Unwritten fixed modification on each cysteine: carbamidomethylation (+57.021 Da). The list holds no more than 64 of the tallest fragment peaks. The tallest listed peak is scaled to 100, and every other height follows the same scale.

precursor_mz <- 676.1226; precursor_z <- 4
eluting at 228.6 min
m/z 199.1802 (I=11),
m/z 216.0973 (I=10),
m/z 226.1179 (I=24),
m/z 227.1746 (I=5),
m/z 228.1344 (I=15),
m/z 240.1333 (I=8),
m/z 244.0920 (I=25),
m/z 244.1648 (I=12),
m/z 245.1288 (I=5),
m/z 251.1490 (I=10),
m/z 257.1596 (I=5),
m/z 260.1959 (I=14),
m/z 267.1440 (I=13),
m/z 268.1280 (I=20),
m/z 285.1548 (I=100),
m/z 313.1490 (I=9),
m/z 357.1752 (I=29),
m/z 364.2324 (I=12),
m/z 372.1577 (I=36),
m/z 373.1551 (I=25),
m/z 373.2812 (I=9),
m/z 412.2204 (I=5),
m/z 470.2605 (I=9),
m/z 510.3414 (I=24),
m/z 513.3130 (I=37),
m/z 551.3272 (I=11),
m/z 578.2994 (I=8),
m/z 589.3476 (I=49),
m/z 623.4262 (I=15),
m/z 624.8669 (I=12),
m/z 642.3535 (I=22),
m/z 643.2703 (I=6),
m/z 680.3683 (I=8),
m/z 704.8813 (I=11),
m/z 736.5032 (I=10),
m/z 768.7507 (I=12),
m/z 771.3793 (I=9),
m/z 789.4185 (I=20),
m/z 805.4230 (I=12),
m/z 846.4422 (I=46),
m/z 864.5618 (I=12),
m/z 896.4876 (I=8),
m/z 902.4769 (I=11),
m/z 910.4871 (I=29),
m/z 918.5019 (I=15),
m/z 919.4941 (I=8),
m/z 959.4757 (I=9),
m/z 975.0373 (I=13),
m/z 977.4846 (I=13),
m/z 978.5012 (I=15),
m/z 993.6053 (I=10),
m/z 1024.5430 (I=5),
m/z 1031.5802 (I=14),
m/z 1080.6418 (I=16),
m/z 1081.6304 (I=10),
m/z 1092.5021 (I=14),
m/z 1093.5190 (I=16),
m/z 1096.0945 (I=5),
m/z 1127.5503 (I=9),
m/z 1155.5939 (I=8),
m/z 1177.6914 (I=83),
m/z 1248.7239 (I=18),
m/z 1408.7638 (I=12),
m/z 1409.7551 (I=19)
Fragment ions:
285.1548: b3
1177.6914: y10
589.3476: y10²⁺
910.4871: y16²⁺
357.1752: int INE
244.0920: int NE
226.1179: int PQ
510.3414: y4
268.1280: b3-NH3
789.4185: y14-NH3²⁺
1409.7551: y12 isotope
1248.7239: y11
1080.6418: y9
228.1344: int IN
623.4262: y5
260.1959: y2
267.1440: b3-H2O
364.2324: int LLH
864.5618: y7
1408.7638: y12
768.7507: y20³⁺
624.8669: y11²⁺
704.8813: y12²⁺
199.1802: int LI-CO
993.6053: y8
216.0973: int QS
736.5032: y6
251.1490: int LH
373.2812: y3
313.1490: int PQS
470.2605: y12³⁺
227.1746: int LI
257.1596: a3
412.2204: int PQSV
Sequence: NGLINEIKPQSVCAPSEQLLHLIK
Match confidence: 99%
Other possibilities: none found
Mods: only the fixed ones
Chemical formula: C119H201N33O36S
Calculated mass: 2700.4633 Da
Mass error: -0.7 ppm
Bonds covered: 14 of 23
From protein: Cleavage stimulation factor subunit 1 (CSTF1, Q05048)
Protein positions: 32-55
Protein's organism: Homo sapiens
Precursor neutral mass: 2700.461 Da
Residues the ladder does not order: N1-L3, N5-K8, P9-V12, I23-K24

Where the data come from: The sample was taken from Homo sapiens. Sample conditions: strain: K562; treatment: none (nuclear proteome); extract: nuclear extract, FASP digest; method: label-free, SAX fractionation; fraction: SAX pH 8. The data were collected using HCD fragmentation.